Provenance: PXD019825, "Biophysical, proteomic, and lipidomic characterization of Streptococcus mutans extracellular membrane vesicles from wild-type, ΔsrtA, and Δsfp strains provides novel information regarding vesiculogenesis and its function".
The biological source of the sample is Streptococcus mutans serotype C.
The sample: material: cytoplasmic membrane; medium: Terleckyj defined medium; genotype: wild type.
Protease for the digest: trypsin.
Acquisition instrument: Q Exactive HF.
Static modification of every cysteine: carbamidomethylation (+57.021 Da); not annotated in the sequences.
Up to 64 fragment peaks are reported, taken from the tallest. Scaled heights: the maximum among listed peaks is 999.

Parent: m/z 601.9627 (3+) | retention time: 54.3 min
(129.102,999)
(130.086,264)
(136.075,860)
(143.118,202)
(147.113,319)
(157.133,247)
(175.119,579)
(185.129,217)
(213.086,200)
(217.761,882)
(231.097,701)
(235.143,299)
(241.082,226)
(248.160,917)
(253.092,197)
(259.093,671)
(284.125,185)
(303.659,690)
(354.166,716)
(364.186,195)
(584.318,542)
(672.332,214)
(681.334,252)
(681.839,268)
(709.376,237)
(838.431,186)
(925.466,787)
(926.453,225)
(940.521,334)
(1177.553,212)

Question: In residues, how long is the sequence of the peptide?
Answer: The peptide has 17 residues.

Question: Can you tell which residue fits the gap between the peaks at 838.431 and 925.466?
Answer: The peaks are 87.035 apart, matching serine (S) with residue mass 87.032.

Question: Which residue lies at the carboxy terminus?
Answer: Lysine, i.e. K.

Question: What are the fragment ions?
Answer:
129.102	y1-18
130.086	y1-17
147.113	y1
157.133	int(LA-28)
185.129	int(LA)
231.097	a2
241.082	b2-18
248.160	y2
253.092	int(DH)
259.093	b2
354.166	b3-18
672.332	y13-18^2+
681.334	y13^2+
681.839	y13^2+ iso1
709.376	y7
838.431	y8
925.466	y9
1177.553	y11

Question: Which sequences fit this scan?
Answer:
  EELAAIDHSEAGSFVTK	99%

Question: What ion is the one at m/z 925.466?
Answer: The ion y9 gives the peak at m/z 925.466; it corresponds to the last 9 residues (SEAGSFVTK), charge 1+.

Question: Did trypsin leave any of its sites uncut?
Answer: None were missed.

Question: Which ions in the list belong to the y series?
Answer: y1, y2, y7, y8, y9, y11 and y13.